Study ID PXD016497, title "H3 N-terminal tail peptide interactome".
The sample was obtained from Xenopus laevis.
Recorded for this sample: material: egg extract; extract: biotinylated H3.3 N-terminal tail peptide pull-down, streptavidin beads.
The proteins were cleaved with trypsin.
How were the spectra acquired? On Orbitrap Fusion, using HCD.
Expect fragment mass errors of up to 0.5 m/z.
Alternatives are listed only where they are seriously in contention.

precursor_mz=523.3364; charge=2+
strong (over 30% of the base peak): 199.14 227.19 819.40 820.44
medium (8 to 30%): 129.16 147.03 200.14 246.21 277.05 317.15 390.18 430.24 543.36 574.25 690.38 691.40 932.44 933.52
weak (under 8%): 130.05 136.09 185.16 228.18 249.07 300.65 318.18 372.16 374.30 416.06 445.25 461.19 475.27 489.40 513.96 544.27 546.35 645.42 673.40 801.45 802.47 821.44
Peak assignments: 129.16 y1-H2O; 147.03 y1; 199.14 a2; 227.19 b2; 246.21 y2; 317.15 y3; 430.24 y4; 475.27 a4; 543.36 y5; 673.40 y6-NH3; 690.38 y6; 691.40 y6 iso1; 801.45 y7-H2O; 802.47 y7-NH3; 819.40 y7; 820.44 y7 iso1; 932.44 y8
Best match: LLEFLLAVK
Probability: 99%
Chemical formula: C52H88N10O12
Monoisotopic mass: 1044.6583 Da
Explained intensity: 70%
Cleavages seen: 8 of 8